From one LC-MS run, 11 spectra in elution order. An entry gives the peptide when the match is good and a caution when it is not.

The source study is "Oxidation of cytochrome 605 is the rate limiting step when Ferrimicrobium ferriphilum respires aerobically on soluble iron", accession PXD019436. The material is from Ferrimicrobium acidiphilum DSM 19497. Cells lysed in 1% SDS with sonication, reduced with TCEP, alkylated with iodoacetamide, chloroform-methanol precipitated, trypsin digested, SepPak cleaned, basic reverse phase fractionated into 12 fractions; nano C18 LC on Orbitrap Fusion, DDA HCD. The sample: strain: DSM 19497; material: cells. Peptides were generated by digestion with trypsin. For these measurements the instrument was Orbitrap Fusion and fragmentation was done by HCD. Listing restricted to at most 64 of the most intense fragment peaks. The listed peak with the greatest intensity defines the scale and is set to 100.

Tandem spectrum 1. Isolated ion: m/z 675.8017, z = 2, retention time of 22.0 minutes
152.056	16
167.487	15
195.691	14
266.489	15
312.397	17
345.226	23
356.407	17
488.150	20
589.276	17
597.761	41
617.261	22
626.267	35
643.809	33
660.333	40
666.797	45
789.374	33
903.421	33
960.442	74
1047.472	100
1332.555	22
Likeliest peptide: VGM[Oxidation]SGNEADQ[Deamidated]VAR
Confidence: 0.95
Peak identities:
* 345.226 = y3
* 597.761 = y11 2+
* 617.261 = y12-H2O 2+
* 626.267 = y12 2+
* 643.809 = prec-CH4SO 2+
* 660.333 = y6
* 666.797 = prec-H2O 2+
* 789.374 = y7
* 903.421 = y8
* 960.442 = y9
* 1047.472 = y10

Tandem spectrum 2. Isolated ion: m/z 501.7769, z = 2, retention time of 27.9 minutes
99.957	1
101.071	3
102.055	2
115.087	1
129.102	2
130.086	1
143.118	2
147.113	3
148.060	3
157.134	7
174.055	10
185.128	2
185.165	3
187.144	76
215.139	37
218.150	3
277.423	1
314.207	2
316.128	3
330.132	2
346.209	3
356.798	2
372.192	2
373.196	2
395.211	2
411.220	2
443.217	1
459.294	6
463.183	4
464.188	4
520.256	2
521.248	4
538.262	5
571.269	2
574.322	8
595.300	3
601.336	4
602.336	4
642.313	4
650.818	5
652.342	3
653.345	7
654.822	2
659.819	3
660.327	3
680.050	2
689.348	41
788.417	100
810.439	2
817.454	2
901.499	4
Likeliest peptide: TLVN[Deamidated]DLQAK
Confidence: 0.99
Peak identities:
* 101.071 = imm. Q
* 129.102 = y1-H2O
* 130.086 = y1-NH3
* 147.113 = y1
* 187.144 = a2
* 215.139 = b2
* 218.150 = y2
* 314.207 = b3
* 330.132 = int. VN[Deamidated]D
* 346.209 = y3
* 443.217 = int. LVN[Deamidated]D
* 459.294 = y4
* 574.322 = y5
* 689.348 = y6
* 788.417 = y7
* 901.499 = y8

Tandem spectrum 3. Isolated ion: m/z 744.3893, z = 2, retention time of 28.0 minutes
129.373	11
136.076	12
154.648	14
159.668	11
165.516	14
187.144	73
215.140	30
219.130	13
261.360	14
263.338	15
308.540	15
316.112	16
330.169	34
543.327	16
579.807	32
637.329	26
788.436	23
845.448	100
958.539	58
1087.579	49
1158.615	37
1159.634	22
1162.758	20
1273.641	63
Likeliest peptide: TLDAELGNLRQ[Deamidated]EK
Confidence: 0.75
Alternatives: TLDAELGN[Deamidated]LRQEK (confidence 0.20)
Too few site-determining ions to place the modification firmly.
Peak identities (top candidate):
* 187.144 = a2
* 215.140 = b2
* 330.169 = b3
* 579.807 = y10 2+
* 637.329 = y11 2+
* 788.436 = y6
* 845.448 = y7
* 958.539 = y8
* 1087.579 = y9
* 1158.615 = y10
* 1273.641 = y11

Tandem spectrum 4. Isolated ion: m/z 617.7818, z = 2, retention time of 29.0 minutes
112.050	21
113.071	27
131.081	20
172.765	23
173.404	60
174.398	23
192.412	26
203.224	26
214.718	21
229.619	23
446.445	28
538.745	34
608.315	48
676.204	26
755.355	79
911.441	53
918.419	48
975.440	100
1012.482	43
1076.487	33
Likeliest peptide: ASTGYM[Oxidation]AGFWK
Confidence: 0.95
Peak identities:
* 131.081 = a2
* 538.745 = y9 2+
* 608.315 = y5
* 755.355 = y6
* 911.441 = y8-CH4SO
* 918.419 = y7
* 975.440 = y8
* 1076.487 = y9

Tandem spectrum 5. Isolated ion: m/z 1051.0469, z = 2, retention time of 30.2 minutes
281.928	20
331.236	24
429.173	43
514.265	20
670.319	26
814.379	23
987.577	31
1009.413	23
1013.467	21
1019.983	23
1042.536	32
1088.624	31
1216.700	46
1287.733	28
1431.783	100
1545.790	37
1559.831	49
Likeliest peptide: [Carbamidomethyl]-GAQDLQGSAQTSSANLAIIAK
Confidence: 0.35
Peak identities:
* 331.236 = y3
* 429.173 = b4
* 670.319 = b6
* 814.379 = b8
* 987.577 = y10
* 1013.467 = b10
* 1042.536 = prec-NH3 2+
* 1088.624 = y11
* 1216.700 = y12
* 1287.733 = y13
* 1431.783 = y15
* 1559.831 = y16

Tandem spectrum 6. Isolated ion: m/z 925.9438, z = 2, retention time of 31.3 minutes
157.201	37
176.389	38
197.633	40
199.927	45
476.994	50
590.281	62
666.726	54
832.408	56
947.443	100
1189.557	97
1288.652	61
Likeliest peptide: LSSM[Oxidation]QVEIDELTNAQ[Deamidated]R
Confidence: 0.45
Alternatives: LSSM[Oxidation]QVEIDELTN[Deamidated]AQR (confidence 0.40)
Too few site-determining ions to place the modification firmly.
Peak identities (top candidate):
* 590.281 = y5
* 832.408 = y7
* 947.443 = y8
* 1189.557 = y10
* 1288.652 = y11

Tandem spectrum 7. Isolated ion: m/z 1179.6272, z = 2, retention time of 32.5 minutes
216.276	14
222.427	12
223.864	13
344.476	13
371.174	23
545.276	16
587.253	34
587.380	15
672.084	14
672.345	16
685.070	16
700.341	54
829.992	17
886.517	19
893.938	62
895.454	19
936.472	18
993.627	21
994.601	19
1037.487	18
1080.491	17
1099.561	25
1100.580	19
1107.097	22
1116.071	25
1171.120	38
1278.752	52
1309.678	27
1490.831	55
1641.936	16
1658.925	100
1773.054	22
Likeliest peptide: C[Carbamidomethyl]PLTDLPAPN[Deamidated]GQVPQ[Deamidated]RPALAIK
Confidence: 0.45
Alternatives: C[Carbamidomethyl]PLTDLPAPN[Deamidated]GQ[Deamidated]VPQRPALAIK (confidence 0.45)
Too few site-determining ions to place the modification firmly.
Peak identities (top candidate):
* 371.174 = b3
* 587.253 = b5
* 700.341 = b6
* 886.517 = y17 2+
* 994.601 = y9
* 1080.491 = b10
* 1171.120 = prec-NH3 2+
* 1278.752 = y12
* 1490.831 = y14
* 1658.925 = y16

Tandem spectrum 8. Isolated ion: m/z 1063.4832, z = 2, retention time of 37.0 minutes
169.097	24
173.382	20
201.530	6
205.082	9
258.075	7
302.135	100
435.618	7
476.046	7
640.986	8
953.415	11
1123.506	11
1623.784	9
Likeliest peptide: AIM[Oxidation]DAASGGYGLIDGTDTVPAD
Confidence: 0.60
Peak identities:
* 169.097 = int. PA
* 205.082 = y2
* 302.135 = y3
* 953.415 = b10
* 1123.506 = b12

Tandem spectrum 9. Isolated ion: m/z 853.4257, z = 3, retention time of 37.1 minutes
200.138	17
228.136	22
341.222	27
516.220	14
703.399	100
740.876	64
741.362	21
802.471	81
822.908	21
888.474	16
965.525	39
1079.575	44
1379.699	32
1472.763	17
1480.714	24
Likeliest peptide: NLLTSESVAYTN[Deamidated]GQNYVN[Deamidated]ATGLVK
Confidence: 0.80
Peak identities:
* 200.138 = a2
* 228.136 = b2
* 341.222 = b3
* 703.399 = y7
* 740.876 = y14 2+
* 802.471 = y8
* 965.525 = y9
* 1079.575 = y10
* 1379.699 = y13
* 1480.714 = y14

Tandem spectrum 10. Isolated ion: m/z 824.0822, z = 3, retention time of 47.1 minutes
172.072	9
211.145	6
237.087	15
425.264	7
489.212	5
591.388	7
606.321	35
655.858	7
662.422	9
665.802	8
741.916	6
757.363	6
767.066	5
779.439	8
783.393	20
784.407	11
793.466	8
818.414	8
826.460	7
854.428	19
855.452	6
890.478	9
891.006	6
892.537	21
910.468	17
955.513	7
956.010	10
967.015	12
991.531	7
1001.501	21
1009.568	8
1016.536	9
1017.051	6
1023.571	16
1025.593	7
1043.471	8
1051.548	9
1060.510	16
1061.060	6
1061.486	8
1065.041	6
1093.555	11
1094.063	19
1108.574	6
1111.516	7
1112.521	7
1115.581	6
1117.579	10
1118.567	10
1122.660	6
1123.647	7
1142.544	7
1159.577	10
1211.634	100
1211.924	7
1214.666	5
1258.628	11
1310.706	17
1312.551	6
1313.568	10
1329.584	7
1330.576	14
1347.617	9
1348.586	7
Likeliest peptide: GNLGM[Oxidation]AMQ[Deamidated]GLAVVPLFAGWDLHR
Confidence: 0.75
Peak identities:
* 172.072 = b2
* 211.145 = int. PL
* 425.264 = y3
* 489.212 = b5
* 606.321 = y10 2+
* 655.858 = y11 2+
* 767.066 = y21 3+
* 783.393 = y6
* 818.414 = prec-NH3 3+
* 854.428 = y7
* 890.478 = y16 2+
* 956.010 = y17 2+
* 991.531 = y18 2+
* 1001.501 = y8
* 1043.471 = b11-H2O
* 1061.486 = b11
* 1065.041 = y19 2+
* 1093.555 = y20 2+
* 1094.063 = y20 2+ M+1
* 1142.544 = b12-H2O
* 1211.634 = y10
* 1310.706 = y11

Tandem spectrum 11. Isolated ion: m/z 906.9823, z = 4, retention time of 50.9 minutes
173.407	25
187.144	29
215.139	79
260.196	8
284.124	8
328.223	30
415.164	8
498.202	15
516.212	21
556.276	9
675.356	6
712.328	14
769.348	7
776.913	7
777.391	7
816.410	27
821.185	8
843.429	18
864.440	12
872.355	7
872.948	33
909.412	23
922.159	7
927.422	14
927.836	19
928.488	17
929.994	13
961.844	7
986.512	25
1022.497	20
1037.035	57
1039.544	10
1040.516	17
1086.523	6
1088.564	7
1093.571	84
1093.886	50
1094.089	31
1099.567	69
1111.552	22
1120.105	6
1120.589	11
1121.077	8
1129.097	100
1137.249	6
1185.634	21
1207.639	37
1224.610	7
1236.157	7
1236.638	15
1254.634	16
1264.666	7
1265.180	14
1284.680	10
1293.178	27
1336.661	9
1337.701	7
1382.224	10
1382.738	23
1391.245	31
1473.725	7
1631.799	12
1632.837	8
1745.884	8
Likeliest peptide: TLIPGEMTPVGGTIALTNIIGTHEPFVDQFDVLK picked at isotope +1
Confidence: 0.99
Peak identities:
* 187.144 = a2
* 215.139 = b2
* 260.196 = y2
* 284.124 = int. PGE
* 328.223 = b3
* 415.164 = int. PGEM
* 516.212 = int. PGEMT
* 816.410 = y14 2+
* 843.429 = b8
* 864.440 = y7
* 872.948 = y15 2+
* 927.836 = y26 3+
* 986.512 = y17 2+
* 1037.035 = y18 2+
* 1039.544 = b10
* 1093.571 = y19 2+
* 1099.567 = y31 3+
* 1120.105 = y20-H2O 2+
* 1120.589 = y20-NH3 2+
* 1129.097 = y20 2+
* 1137.249 = y32 3+
* 1185.634 = y21 2+
* 1207.639 = y10
* 1236.157 = y22 2+
* 1236.638 = b13-H2O
* 1254.634 = b13
* 1264.666 = y23 2+
* 1284.680 = y24-NH3 2+
* 1293.178 = y24 2+
* 1336.661 = y11
* 1382.224 = y26-H2O 2+
* 1382.738 = y26-NH3 2+
* 1391.245 = y26 2+
* 1473.725 = y12
* 1631.799 = y14